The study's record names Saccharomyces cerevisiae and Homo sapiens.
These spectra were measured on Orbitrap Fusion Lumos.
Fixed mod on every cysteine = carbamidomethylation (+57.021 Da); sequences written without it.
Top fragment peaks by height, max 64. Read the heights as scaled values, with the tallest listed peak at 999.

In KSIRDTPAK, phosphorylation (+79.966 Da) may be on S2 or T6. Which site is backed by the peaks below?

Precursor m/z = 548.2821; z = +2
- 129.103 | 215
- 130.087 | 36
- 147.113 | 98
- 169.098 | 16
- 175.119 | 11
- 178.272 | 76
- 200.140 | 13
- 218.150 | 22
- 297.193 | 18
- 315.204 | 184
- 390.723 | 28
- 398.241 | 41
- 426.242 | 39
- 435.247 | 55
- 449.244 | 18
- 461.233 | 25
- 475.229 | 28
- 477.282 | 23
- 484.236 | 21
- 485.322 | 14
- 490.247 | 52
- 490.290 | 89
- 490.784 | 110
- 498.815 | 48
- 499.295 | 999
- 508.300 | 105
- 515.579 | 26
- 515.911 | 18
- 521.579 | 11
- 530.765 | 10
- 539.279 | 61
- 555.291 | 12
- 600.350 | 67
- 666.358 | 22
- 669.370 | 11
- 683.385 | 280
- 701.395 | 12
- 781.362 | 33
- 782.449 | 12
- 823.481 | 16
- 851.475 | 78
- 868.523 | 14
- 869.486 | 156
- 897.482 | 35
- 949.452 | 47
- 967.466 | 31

b4 at 485.322 and b5 at 600.350 can be matched with the modification on T6, but not with it on S2. The peptide is KSIRDT(+79.97)PAK, with the modification on T6.

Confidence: very strong
Peak assignments: y1-H2O (129.103), y1-NH3 (130.087), y1 (147.113), int(PA) (169.098), y2-H2O (200.140), y2 (218.150), y3-H2O (297.193), y3 (315.204), b7-H3PO4++ (390.723), y4-H3PO4 (398.241), b8-H3PO4++ (426.242), y8-H3PO4++ (435.247), b8++ (475.229), y8++ (484.236), b4 (485.322), p-H3PO4++ (499.295), p-H2O++ (539.279), b5 (600.350), y6-H3PO4 (669.370), b6-H3PO4 (683.385), b6 (781.362), y7-H3PO4 (782.449), b8-H3PO4 (851.475), y8-H3PO4 (869.486), b8 (949.452), y8 (967.466)